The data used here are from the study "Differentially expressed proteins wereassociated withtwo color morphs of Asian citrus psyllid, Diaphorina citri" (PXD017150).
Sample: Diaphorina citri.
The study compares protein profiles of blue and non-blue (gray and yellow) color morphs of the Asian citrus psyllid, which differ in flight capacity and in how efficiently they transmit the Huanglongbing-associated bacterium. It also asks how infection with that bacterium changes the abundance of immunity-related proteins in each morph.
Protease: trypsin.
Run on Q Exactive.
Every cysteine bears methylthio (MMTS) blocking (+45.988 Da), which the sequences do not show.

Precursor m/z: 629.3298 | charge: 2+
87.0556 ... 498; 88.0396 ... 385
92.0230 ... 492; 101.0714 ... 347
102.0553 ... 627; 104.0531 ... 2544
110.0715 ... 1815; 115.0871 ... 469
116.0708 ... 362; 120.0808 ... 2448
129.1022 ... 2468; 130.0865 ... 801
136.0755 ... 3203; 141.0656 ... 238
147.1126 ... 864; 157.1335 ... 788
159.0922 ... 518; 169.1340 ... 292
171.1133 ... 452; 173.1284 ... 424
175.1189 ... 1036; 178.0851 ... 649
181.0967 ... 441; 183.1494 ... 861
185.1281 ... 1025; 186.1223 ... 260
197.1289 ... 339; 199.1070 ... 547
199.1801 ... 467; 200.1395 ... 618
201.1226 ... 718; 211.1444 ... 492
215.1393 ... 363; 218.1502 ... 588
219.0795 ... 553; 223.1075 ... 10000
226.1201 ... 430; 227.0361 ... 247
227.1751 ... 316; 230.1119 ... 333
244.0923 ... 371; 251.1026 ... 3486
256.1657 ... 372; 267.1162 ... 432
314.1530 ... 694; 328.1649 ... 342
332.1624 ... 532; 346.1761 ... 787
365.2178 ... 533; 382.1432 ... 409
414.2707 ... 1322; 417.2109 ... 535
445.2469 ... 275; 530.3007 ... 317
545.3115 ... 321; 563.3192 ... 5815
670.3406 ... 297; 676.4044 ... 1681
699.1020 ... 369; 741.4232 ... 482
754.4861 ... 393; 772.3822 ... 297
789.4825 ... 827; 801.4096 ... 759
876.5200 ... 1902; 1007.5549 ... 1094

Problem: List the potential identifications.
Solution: SYMSLIPTFAK (firm, 99%)

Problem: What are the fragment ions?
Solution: 147.1126 = y1+, 218.1502 = y2+, 365.2178 = y3+, 563.3192 = y5+, 676.4044 = y6+, 789.4825 = y7+, 876.5200 = y8+, 1007.5549 = y9+, 251.1026 = b2+, 382.1432 = b3+, 129.1022 = y1-H2O+, 130.0865 = y1-NH3+, 200.1395 = y2-H2O+, 201.1226 = y2-NH3+, 545.3115 = y5-H2O+, 223.1075 = a2+, 171.1133 = internal-PT-CO, 181.0967 = internal-PT-H2O, 183.1494 = internal-IP-CO, 199.1070 = internal-PT, 199.1801 = internal-LI-CO, 211.1444 = internal-IP, 219.0795 = internal-MS, 227.1751 = internal-LI, 314.1530 = internal-MSL-H2O, 328.1649 = internal-PTF-H2O, 332.1624 = internal-MSL, 346.1761 = internal-PTF, 417.2109 = internal-PTFA, 445.2469 = internal-MSLI, 104.0531 = M immonium, 120.0808 = F immonium, 136.0755 = Y immonium

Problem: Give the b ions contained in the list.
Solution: b2 and b3.

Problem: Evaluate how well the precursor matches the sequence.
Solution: The calculated m/z is 629.3310, so the error is -1.9 ppm.